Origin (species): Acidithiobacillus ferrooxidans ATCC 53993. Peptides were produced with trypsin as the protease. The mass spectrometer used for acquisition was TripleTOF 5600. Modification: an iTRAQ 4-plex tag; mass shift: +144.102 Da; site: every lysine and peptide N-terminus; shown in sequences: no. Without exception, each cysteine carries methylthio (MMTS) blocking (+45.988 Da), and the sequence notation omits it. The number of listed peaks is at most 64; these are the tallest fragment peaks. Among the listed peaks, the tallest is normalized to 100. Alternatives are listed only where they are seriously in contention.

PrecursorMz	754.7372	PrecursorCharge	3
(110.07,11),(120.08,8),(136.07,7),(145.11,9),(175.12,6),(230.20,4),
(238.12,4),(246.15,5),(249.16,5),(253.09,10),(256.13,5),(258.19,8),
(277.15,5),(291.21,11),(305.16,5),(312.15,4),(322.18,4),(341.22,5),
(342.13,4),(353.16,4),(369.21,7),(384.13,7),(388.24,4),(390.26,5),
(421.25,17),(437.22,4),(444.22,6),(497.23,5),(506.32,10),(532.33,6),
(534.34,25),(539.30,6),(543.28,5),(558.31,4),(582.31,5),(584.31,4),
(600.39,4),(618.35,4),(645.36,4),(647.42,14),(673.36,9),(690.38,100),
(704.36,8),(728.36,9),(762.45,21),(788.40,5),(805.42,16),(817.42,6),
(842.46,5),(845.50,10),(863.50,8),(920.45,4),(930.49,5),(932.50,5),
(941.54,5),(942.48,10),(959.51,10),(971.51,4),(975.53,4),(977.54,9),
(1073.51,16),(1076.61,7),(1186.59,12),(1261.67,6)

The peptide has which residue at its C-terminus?
That is arginine (R).

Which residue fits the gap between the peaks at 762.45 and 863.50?
Peak-to-peak difference 101.05; matches threonine (T), residue mass 101.05.

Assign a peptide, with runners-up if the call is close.
LYILDTNVLMHDPSALFR, confident, 99%

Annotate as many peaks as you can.
175.12 -> y1; 506.32 -> y4; 690.38 -> y6; 805.42 -> y7; 942.48 -> y8; 1073.51 -> y9; 1186.59 -> y10; 421.25 -> b2; 534.34 -> b3; 647.42 -> b4; 762.45 -> b5; 863.50 -> b6; 977.54 -> b7; 1076.61 -> b8; 305.16 -> y2-NH3; 673.36 -> y6-NH3; 788.40 -> y7-NH3; 845.50 -> b6-H2O; 959.51 -> b7-H2O; 230.20 -> a1; 238.12 -> int(PSA-H2O); 253.09 -> int(HD); 256.13 -> int(PSA); 277.15 -> int(YI); 384.13 -> int(MHD); 110.07 -> imm(H); 120.08 -> imm(F); 136.07 -> imm(Y)

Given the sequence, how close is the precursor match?
Calculated m/z: 754.7406; error: -4.5 ppm.

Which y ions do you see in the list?
y1, y4, y6, y7, y8, y9 and y10.

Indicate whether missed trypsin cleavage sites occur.
There are none.

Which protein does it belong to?
Phosphate starvation-inducible protein PhoH (A4H96_00120, A0A179BPA9), residues 16 to 33 (not unique: other genes encoding it, 1).